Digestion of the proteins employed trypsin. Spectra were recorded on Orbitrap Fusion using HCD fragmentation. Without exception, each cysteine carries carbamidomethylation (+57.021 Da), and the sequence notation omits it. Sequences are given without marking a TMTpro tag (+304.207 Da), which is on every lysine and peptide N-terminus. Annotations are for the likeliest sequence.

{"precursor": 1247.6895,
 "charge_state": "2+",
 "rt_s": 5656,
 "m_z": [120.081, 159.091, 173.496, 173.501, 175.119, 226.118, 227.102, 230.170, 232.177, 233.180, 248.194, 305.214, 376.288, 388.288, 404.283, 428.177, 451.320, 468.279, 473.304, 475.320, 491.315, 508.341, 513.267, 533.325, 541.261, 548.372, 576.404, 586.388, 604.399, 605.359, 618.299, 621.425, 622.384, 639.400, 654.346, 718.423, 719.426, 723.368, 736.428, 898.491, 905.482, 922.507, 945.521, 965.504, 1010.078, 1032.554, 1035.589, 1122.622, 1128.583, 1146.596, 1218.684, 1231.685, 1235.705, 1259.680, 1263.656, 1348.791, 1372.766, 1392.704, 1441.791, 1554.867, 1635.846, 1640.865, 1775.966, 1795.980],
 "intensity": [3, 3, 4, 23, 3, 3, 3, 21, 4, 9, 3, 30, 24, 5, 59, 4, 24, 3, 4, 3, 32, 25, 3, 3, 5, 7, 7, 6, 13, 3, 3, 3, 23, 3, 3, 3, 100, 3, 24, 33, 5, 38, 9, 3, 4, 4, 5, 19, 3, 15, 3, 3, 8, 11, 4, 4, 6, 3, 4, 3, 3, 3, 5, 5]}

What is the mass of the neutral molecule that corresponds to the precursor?
The calculation (m/z − 1.00728) × 2 returns 2493.364 Da.

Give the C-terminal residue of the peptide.
That is lysine (K).

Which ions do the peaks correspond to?
451.320 (y1), 508.341 (y2), 622.384 (y3), 736.428 (y4), 922.507 (y5), 1035.589 (y6), 1122.622 (y7), 1235.705 (y8), 1348.791 (y9), 1775.966 (y13), 404.283 (b1), 491.315 (b2), 604.399 (b3), 719.426 (b4), 945.521 (b6), 1032.554 (b7), 1146.596 (b8), 1259.680 (b9), 1372.766 (b10), 605.359 (y3-NH3), 905.482 (y5-NH3), 1218.684 (y8-NH3), 473.304 (b2-H2O), 586.388 (b3-H2O), 1128.583 (b8-H2O), 1441.791 (b11-H2O), 1554.867 (b12-H2O), 376.288 (a1), 576.404 (a3), 1231.685 (a9), 227.102 (PE internal), 428.177 (PESN internal), 541.261 (PESNI internal), 654.346 (PESNII internal), 159.091 (Imm-W), 305.214 (whole tag)

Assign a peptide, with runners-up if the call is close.
VSIDPESNIISIWNNGK (near certain)

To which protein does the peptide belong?
DNA topoisomerase 2 (Top2b, A0A8I5Y7L4), residues 116 to 132; it is shared, with other genes numbering 1.